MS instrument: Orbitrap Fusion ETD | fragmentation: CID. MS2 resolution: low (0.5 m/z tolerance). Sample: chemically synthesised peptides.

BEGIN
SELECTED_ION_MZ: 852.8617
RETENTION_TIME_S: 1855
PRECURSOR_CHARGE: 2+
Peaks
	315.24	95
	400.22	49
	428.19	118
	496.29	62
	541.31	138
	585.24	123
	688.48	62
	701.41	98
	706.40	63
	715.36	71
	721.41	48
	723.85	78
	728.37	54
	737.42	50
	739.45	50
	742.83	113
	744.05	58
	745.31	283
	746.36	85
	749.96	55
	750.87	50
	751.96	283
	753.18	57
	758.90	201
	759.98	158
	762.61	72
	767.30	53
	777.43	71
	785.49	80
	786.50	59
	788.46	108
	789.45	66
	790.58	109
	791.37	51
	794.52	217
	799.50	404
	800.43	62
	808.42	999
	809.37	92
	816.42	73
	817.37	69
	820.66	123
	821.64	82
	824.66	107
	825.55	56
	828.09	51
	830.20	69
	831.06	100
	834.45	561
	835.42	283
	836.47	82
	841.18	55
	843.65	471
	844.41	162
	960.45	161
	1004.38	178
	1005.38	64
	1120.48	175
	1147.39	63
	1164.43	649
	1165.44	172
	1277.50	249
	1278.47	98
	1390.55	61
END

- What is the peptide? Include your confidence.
  GEQIIC[+57.0215]C[+57.0215]VC[+57.0215]GDHSVA 0.99

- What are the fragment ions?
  [(315.24, "b3"), (400.22, "a4"), (428.19, "b4"), (541.31, "b5"), (585.24, "y6"), (701.41, "b6"), (745.31, "y7"), (746.36, "y7 M+1"), (758.90, "b13^2"), (799.50, "b14-H2O^2"), (808.42, "b14^2"), (824.66, "y14^2"), (843.65, "parent-H2O^2"), (960.45, "b8"), (1004.38, "y9"), (1005.38, "y9 M+1"), (1120.48, "b9"), (1164.43, "y10"), (1165.44, "y10 M+1"), (1277.50, "y11"), (1278.47, "y11 M+1"), (1390.55, "y12")]

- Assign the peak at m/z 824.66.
  That's y14^2 at m/z 824.66, in other words the last 14 residues (EQIICCVCGDHSVA), charge 2+.

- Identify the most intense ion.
  For m/z 808.42, the assignment is b14^2: the first 14 residues (GEQIICCVCGDHSV), charge 2+.